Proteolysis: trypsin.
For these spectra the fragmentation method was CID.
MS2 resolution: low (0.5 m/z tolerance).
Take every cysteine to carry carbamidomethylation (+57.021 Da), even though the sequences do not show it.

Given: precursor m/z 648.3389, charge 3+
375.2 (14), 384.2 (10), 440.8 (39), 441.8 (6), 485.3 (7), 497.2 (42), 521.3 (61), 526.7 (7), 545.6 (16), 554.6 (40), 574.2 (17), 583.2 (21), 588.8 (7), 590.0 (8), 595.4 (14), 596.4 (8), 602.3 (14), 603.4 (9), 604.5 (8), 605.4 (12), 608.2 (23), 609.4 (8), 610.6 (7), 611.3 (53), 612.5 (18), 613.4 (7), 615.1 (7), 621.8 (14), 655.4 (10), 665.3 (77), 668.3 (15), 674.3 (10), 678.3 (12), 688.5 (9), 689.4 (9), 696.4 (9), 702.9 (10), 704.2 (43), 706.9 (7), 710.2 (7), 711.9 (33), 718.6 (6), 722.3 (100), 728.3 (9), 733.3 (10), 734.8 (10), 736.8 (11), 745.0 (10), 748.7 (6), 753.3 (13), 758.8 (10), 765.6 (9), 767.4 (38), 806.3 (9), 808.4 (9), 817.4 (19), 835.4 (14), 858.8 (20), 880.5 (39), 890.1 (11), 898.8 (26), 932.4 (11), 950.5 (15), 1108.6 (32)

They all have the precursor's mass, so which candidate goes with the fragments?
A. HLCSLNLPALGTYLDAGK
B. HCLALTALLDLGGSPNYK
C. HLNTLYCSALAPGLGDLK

HCLALTALLDLGGSPNYK, listed as B.

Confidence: 0.99
Identified fragments: y4 at 521.3, y5 at 608.2, y6 at 665.3, y7 at 722.3, y8 at 835.4, y9 at 950.5, y11++ at 588.8, b5 at 595.4, b6 at 696.4, b7 at 767.4, b7++ at 384.2, b8 at 880.5, b8++ at 440.8, b9++ at 497.2, b10 at 1108.6, b10++ at 554.6, b11++ at 611.3, b14++ at 711.9, b17++ at 898.8, y9-H2O at 932.4, b6-H2O at 678.3, b11-H2O++ at 602.3, b14-H2O++ at 702.9, b16-H2O++ at 808.4, b17-H2O++ at 890.1, b13++ or a6 at 668.3, b16++ or y8-H2O at 817.4, y5 iso1 at 609.4